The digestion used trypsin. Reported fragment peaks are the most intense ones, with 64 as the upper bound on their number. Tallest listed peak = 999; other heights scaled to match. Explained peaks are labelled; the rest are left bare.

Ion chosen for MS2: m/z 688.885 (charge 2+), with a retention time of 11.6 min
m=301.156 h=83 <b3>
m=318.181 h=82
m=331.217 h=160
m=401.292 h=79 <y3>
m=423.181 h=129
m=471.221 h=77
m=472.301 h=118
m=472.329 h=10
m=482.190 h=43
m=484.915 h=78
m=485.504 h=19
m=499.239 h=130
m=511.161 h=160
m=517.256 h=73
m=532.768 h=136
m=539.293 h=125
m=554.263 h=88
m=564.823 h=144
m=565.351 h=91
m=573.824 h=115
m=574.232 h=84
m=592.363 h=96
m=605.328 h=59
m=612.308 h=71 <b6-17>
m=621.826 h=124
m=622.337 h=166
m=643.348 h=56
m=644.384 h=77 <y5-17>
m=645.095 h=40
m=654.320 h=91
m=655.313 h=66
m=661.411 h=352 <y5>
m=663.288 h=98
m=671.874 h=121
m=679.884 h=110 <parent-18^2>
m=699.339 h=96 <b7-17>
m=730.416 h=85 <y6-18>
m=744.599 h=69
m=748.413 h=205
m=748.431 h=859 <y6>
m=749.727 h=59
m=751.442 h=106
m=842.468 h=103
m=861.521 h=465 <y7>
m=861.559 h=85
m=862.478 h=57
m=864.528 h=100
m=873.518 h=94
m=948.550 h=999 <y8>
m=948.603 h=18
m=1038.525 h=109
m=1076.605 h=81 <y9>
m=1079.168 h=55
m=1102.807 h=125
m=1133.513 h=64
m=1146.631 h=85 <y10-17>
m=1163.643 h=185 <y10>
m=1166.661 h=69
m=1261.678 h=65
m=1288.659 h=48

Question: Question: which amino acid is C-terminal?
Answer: Residue: arginine (R).

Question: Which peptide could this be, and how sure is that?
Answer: VNSQSLSPYLLR (confidence 99%)

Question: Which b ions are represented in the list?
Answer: b3.